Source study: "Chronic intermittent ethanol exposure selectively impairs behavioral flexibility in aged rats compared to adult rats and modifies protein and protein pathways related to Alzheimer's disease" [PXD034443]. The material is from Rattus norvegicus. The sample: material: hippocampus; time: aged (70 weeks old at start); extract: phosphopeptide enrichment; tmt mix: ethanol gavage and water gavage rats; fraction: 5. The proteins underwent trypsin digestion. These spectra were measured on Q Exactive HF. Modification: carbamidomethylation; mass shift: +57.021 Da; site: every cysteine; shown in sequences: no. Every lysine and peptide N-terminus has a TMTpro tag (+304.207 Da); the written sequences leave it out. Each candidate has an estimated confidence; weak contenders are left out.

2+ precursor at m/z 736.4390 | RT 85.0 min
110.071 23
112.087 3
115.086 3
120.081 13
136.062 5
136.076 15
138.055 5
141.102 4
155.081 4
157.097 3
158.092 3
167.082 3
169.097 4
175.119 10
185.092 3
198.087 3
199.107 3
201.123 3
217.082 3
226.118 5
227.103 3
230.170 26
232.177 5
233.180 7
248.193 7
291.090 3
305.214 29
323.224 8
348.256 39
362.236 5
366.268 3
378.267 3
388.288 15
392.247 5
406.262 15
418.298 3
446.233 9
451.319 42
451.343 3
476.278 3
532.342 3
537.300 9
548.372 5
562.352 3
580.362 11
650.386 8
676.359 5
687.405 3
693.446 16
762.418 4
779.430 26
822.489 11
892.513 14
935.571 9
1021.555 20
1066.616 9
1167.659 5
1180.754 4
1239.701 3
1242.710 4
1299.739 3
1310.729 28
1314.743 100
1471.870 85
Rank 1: TMLELEK (confidence 99%)
PTMs: only the fixed ones
Elemental formula: C53[13C]14H116N10[15N]4O19S
Explained intensity: 42%
Cleavages seen: 6 of 6
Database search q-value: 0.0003
Measured neutral mass: 1470.863 Da
Residues the ladder does not order: none
Fragment ions: cleaved tag 305.21, a1 378.27, b1 406.26, y1 451.32, b2 537.30, y2-H2O 562.35, y2 580.36, b3 650.39, y3 693.45, b4 779.43, y4 822.49, b5 892.51, y5 935.57, b6 1021.56, y6 1066.62, precursor 1471.87